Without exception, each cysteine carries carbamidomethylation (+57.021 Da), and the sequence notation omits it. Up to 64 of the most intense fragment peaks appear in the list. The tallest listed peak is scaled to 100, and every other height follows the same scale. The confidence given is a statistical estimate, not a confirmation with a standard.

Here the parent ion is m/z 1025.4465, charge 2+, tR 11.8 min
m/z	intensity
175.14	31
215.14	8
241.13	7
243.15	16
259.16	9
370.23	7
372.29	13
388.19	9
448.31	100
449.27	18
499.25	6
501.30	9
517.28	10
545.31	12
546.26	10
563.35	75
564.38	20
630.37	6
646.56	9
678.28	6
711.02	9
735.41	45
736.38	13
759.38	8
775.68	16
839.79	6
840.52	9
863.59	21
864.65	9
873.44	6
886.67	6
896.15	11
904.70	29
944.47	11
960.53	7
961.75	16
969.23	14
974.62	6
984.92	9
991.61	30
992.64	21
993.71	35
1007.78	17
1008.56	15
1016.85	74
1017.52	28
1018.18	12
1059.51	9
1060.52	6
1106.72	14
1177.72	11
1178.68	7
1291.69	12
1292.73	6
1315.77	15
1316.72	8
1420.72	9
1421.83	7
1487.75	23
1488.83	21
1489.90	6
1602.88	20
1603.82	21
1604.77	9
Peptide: LEEEEENADKKGDN(+0.98)GTDR [highly likely, 95%]
Share of listed intensity explained: 77%; Backbone bonds with an ion: 15 of 17; Organism: Toxoplasma gondii; Precursor neutral mass: 2048.878 Da; Order not shown by the fragments: G15-D17
Assignments: {"175.14": "y1", "448.31": "y4", "563.35": "y5", "678.28": "y6", "735.41": "y7", "863.59": "y8", "991.61": "y9", "1106.72": "y10", "1177.72": "y11", "1291.69": "y12", "646.56": "y12^2+", "1420.72": "y13", "711.02": "y13^2+", "775.68": "y14^2+", "839.79": "y15^2+", "904.70": "y16^2+", "969.23": "y17^2+", "243.15": "b2", "372.29": "b3", "501.30": "b4", "630.37": "b5", "759.38": "b6", "873.44": "b7", "944.47": "b8", "1059.51": "b9", "1315.77": "b11", "1487.75": "b13", "1602.88": "b14", "974.62": "y9-NH3", "215.14": "a2", "1016.85": "precursor-H2O^2+", "449.27": "y4 isotope", "564.38": "y5 isotope", "736.38": "y7 isotope", "864.65": "y8 isotope", "992.64": "y9 isotope", "1060.52": "b9 isotope", "1178.68": "y11 isotope", "1292.73": "y12 isotope", "1316.72": "b11 isotope", "1421.83": "y13 isotope", "1488.83": "b13 isotope", "1603.82": "b14 isotope"}

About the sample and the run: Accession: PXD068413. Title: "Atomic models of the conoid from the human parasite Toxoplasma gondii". This one is from Toxoplasma gondii. Cryo-EM structures of the Toxoplasma gondii conoid complexes were determined and conoid proteins identified. Proteomics of isolated conoid preparations (gel-separated, pooled sections) supported protein identification; a single run is deposited. Cleavage enzyme: trypsin. These spectra were measured on Orbitrap Eclipse. MS2 resolution: low (0.5 m/z tolerance).